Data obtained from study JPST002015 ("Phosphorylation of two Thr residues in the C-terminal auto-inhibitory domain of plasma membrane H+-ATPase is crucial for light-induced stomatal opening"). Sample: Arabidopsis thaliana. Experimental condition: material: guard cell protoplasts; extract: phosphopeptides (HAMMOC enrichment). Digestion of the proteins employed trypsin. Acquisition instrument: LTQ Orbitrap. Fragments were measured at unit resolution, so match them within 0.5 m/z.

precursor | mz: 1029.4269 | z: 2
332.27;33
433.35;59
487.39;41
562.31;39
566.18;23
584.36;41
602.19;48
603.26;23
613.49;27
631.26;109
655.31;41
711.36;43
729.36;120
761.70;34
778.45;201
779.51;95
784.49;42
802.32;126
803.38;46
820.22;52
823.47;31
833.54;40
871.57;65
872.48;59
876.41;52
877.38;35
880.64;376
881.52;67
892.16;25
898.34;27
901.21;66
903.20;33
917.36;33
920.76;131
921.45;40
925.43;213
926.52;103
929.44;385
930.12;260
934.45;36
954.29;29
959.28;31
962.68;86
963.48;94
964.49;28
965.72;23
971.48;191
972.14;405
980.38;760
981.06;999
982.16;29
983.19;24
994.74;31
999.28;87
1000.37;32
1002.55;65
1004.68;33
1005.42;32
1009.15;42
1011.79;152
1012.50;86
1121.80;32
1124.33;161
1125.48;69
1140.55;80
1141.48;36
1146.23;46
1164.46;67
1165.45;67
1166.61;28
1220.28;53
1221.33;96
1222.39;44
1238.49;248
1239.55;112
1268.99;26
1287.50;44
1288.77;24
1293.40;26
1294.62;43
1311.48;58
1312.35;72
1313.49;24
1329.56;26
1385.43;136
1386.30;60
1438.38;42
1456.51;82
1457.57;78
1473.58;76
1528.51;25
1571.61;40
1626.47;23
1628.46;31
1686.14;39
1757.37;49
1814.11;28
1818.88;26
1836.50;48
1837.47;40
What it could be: {"TVGGGDDAFNTFFS[Phospho]ETGAGK": 0.90, "TVGGGDDAFNTFFSET[Phospho]GAGK": 0.10}
The fragments leave the site open.
Modified residues: phosphorylation on S14
Chemical formula: C86H125N22O35P
Explained intensity: 56%
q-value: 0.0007
Observed mass: 2056.839 Da
Order not fixed by the main ion series: T1-V2, G3-D6, T11-F12, G17-K20
Identified fragments (best match):
332.27 → y4+
433.35 → y5+
562.31 → y6+
729.36 → y7+
876.41 → y8+
1124.33 → y10+
1238.49 → y11+
1385.43 → y12+
1456.51 → y13+
1571.61 → y14+
929.44 → y18++
602.19 → b7+
820.22 → b9+
934.45 → b10+
1329.56 → b13+
631.26 → y7-H3PO4+
778.45 → y8-H3PO4+
925.43 → y9-H3PO4+
1005.42 → y9-H2O+
1140.55 → y11-H3PO4+
1221.33 → y11-NH3+
1287.50 → y12-H3PO4+
1473.58 → y14-H3PO4+
880.64 → y18-H3PO4++
930.12 → y19-H3PO4++
655.31 → b8-H2O+
802.32 → b9-H2O+
917.36 → b10-NH3+
1164.46 → b12-H2O+
1165.45 → b12-NH3+
1311.48 → b13-H2O+
1628.46 → b16-H3PO4+
1836.50 → b18-H2O+
980.38 → p-H3PO4++
603.26 → b7+ isotope
779.51 → y8-H3PO4+ isotope
803.38 → b9-H2O+ isotope
877.38 → y8+ isotope
926.52 → y9-H3PO4+ isotope
1125.48 → y10+ isotope
1141.48 → y11-H3PO4+ isotope
1166.61 → b12-NH3+ isotope
1222.39 → y11-NH3+ isotope
1239.55 → y11+ isotope
1386.30 → y12+ isotope
1457.57 → y13+ isotope
1837.47 → b18-H2O+ isotope